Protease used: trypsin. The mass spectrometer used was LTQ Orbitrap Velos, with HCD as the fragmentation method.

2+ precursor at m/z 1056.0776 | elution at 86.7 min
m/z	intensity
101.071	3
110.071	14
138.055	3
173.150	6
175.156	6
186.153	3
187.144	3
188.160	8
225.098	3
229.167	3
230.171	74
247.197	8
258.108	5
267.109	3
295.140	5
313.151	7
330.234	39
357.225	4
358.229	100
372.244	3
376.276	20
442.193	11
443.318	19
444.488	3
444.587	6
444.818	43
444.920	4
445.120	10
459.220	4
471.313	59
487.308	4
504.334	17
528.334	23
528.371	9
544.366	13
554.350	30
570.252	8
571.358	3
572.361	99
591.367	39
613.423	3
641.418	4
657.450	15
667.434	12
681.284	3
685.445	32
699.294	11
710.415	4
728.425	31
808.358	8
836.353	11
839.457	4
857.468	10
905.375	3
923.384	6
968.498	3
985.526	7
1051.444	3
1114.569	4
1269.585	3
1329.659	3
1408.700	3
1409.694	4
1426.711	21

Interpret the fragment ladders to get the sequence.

Precursor m/z = 1056.0776, charge = 2+, neutral mass = 2110.141 Da.

y-ion ladder, read starting at the C-terminus, from H2O plus a proton (19.018):
y1 376.276: +357.258 = K(+229.16)
y2 504.334: +128.058 = Q
y3 591.367: +87.033 = S
y4 728.425: +137.058 = H
y5 857.468: +129.043 = E
y6 985.526: +128.058 = Q
y7 1114.569: +129.043 = E
y9 1329.659: +215.090 = a gap consistent with N + T, or Q + S
y10 1426.711: +97.052 = P
Difference between MH+ and the last y ion: 684.44 = an unresolved gap

b ladder from the N-terminus, baseline proton = 1.007:
b1 358.229: +357.222 = Q with the terminal +229.16
b2 471.313: +113.084 = L/I
b3 572.361: +101.048 = T
b4 685.445: +113.084 = L/I

Result: (+229.16)-QLTLP[215.090 Da]EQEHSQK(+229.16), incomplete where a mass is shown. Leu and Ile weigh the same, so both are written L.

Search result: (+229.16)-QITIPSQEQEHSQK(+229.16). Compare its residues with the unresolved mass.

215.090 = SQ (calculated 215.091)
Total: 2110.142 Da calculated, 2110.141 Da from the precursor.

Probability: 99%
Peak annotations: 358.229 b1, 572.361 b3, 230.171 intact tag, 471.313 b2, 330.234 a1, 591.367 y3, 685.445 b4, 728.425 y4, 554.350 b3-H2O, 1426.711 y10, 376.276 y1, 443.318 a2, 504.334 y2, 657.450 a4, 110.071 immonium H, 544.366 a3, 667.434 b4-H2O, 442.193 PSQE internal, 699.294 PSQEQE internal, 857.468 y5, 570.252 PSQEQ internal, 313.151 PSQ internal, 985.526 y6, 295.140 PSQ-H2O internal, 258.108 QE internal, 710.415 y4-H2O, 1114.569 y7, 487.308 y2-NH3, 839.457 y5-H2O, 1409.694 y10-NH3, 225.098 HS internal, 968.498 y6-NH3, 1408.700 y10-H2O, 101.071 immonium Q, 267.109 EH internal, 1329.659 y9